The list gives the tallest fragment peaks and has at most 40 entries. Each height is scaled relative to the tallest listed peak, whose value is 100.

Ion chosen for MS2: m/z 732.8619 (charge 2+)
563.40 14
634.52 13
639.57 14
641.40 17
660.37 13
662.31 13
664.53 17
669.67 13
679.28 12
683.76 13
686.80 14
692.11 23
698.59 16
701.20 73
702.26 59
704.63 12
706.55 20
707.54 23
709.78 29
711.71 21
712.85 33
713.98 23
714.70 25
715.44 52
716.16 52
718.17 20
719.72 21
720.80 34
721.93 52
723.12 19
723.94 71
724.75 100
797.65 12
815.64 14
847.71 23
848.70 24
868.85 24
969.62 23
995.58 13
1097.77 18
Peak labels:
* 679.28 = y5
* 715.44 = b6
* 662.31 = y5-NH3
* 723.94 = p-H2O++
* 724.75 = p-NH3++
Likeliest peptide: IM(+15.99)EDLPANDFRK (confidence 90%)
Elemental formula: C63H101N17O21S
Share of listed intensity explained: 23%
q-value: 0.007
Residues whose order the peaks leave open: I1-P6, N8-K12

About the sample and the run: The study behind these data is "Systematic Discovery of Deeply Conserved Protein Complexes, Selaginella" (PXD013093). Species sampled: Selaginella moellendorffii. Sample details: run type: fraction series; material: green tissue; extract: native protein extract, size exclusion chromatography; fraction: SEC fraction 26. Peptides were produced with trypsin as the protease. The instrument used was Orbitrap Fusion Lumos. Fragments were measured at unit resolution, so match them within 0.5 m/z.